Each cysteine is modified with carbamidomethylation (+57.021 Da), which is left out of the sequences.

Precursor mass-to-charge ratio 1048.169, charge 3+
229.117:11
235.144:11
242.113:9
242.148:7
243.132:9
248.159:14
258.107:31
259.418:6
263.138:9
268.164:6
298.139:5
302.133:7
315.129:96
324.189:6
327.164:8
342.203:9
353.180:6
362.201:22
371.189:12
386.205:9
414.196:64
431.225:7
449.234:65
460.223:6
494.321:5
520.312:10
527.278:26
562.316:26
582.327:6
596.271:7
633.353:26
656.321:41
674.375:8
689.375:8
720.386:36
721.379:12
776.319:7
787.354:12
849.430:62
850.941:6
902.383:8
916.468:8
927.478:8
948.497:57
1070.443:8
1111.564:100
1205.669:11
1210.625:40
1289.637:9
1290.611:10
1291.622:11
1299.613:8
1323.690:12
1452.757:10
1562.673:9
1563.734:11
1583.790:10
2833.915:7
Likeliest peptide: DAQVLEMDGNFDNIQELVYVESALSNTK
Confidence: secure, 99%
Modifications: none | Chemical formula: C135H212N34O50S | Share of listed intensity explained: 78% | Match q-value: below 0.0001 | From protein: Phosphoribulokinase (Prk, B5Y5F0)
Fragment assignments: int(VE) (229.117), int(VY-CO) (235.144), int(IQ) (242.148), int(LE) (243.132), y2 (248.159), int(QE) (258.107), int(VY) (263.138), b3 (315.129), int(VLE-H2O) (324.189), int(VLE) (342.203), int(IQE-H2O) (353.180), y3 (362.201), int(IQE) (371.189), b4 (414.196), y4-H2O (431.225), y4 (449.234), b5 (527.278), y5 (562.316), y6 (633.353), b6 (656.321), y7 (720.386), b7 (787.354), y8 (849.430), b8 (902.383), y9 (948.497), y10 (1111.564), y11 (1210.625), y13 (1452.757), b14 (1562.673)

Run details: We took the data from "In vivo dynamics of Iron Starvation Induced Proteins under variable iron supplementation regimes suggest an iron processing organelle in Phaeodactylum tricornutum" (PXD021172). Sample: Phaeodactylum tricornutum. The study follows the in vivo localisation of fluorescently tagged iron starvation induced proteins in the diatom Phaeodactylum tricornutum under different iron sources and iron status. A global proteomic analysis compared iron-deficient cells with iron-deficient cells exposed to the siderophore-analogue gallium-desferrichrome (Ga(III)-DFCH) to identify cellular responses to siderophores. Sample conditions: material: cells. The digest was prepared with trypsin. The data come from Q Exactive Plus.